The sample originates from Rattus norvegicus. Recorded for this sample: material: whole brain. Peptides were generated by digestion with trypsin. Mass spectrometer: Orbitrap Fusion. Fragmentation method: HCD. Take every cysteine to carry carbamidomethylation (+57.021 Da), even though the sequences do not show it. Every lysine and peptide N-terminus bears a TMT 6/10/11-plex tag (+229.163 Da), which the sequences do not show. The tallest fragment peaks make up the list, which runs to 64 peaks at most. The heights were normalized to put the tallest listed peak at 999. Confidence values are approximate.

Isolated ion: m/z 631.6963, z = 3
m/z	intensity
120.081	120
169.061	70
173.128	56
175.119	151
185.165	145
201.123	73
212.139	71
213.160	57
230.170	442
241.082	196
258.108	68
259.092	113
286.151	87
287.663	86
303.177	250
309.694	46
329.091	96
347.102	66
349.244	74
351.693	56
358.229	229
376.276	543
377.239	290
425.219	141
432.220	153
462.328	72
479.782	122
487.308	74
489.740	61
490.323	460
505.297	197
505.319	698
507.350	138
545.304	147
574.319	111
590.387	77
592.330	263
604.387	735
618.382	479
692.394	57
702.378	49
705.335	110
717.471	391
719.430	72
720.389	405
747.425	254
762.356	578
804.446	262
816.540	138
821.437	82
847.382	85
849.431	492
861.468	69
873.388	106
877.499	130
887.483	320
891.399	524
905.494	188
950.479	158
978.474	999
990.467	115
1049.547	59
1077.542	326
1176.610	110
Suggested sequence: QFSQEEVVIVEK
Confidence: 0.99
Lower-ranked matches: none
Modifications: only the fixed ones
Elemental formula: C80[13C]8H143N17[15N]2O26
Monoisotopic mass: 1892.0661 Da
Mass error: +0.5 ppm
Explained intensity: 54%
Protein: TNF alpha induced protein 8 like 3 (Tnfaip8l3, F1LX20)
Measured neutral mass: 1892.067 Da
Labelled peaks:
120.081 → F immonium
185.165 → int(VI-CO)
213.160 → int(VI)
230.170 → tag ion
241.082 → int(EE-H2O)
258.108 → int(QE)
259.092 → int(EE)
358.229 → b1
376.276 → y1
487.308 → y2-H2O
505.297 → b2
505.319 → y2
574.319 → b3-H2O
592.330 → b3
604.387 → y3
692.394 → a4
702.378 → b4-H2O
717.471 → y4
720.389 → b4
816.540 → y5
821.437 → a5
849.431 → b5
950.479 → a6
978.474 → b6
1049.547 → a7
1077.542 → b7
1176.610 → b8
Probable co-eluting peptide: FLQEGTVEGCLEQR/3 at m/z 632.32, with y1 175.119, y2 303.177, y3 432.220, b2 490.323, y4 545.304, b3 618.382, y5 705.335, b4 747.425, y6 762.356, b5 804.446, y7 891.399, b6 905.494, y8 990.467